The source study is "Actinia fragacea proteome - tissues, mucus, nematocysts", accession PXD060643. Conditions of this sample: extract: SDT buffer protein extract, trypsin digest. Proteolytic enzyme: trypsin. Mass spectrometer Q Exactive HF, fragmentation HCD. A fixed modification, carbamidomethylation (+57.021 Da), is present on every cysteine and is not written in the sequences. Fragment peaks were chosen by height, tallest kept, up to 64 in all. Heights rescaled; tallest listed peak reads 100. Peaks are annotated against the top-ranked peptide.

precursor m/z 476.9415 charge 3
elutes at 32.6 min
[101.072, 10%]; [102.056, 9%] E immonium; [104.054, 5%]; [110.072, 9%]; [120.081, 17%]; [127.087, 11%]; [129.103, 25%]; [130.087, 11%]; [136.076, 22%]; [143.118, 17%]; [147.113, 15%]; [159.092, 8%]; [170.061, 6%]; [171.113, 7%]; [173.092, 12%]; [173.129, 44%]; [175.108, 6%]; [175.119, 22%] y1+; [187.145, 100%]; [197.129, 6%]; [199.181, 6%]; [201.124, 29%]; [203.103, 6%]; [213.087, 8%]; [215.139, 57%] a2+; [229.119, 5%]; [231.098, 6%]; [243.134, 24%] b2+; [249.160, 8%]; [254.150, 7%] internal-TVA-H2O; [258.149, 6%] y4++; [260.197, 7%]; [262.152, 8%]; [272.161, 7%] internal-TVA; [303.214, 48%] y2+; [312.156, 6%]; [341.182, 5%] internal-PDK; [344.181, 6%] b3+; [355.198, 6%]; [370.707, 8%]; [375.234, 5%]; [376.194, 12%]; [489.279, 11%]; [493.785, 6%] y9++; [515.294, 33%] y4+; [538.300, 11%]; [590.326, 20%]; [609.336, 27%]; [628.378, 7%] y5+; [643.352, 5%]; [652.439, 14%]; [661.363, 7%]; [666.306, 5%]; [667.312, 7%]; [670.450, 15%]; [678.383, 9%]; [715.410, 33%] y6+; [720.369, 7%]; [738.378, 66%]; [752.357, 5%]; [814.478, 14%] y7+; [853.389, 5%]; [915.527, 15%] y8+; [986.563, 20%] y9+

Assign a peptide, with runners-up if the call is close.
IETVATVSIPDKR
How sure: 0.99
Other candidates: none close

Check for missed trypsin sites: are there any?
Total missed: 1 (after K12).

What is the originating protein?
Integrin alpha-9-like isoform X1 (LOC116307695, A0A6P8J1S0, Actinia tenebrosa), residues 937 to 949.

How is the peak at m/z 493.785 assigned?
m/z: 493.785 | Ion: y9++ | Description: the last 9 residues (ATVSIPDKR), charge 2+